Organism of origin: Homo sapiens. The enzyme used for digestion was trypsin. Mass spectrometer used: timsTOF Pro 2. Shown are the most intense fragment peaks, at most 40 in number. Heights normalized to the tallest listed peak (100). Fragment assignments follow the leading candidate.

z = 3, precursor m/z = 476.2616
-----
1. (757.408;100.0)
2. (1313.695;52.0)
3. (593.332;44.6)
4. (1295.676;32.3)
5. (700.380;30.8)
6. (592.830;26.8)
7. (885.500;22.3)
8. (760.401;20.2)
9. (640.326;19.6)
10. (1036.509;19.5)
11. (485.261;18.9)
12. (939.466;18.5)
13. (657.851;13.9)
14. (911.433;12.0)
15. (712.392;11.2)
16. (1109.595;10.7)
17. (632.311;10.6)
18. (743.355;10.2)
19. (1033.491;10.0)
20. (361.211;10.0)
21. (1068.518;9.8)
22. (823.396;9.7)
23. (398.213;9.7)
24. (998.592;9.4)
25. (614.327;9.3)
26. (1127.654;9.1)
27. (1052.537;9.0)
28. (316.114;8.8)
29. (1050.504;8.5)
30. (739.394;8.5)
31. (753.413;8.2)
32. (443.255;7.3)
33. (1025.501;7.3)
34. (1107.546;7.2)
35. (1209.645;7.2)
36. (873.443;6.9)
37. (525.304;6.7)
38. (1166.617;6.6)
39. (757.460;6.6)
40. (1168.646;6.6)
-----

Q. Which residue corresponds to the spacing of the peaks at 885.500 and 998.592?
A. Observed difference: 113.092. Matching residue: leucine or isoleucine (L/I). Residue mass: 113.084.

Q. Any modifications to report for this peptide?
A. No, nothing to report.

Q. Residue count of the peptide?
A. Its length is 13 residues.

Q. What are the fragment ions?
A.
ion	m/z
y3	361.211
y6	700.380
y7	757.408
y8	885.500
y8^2	443.255
y9	998.592
y11^2	592.830
y12	1313.695
y7-H2O	739.394
y12-H2O	1295.676
EGE internal	316.114

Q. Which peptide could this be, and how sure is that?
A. LEGELKGPELDVK - secure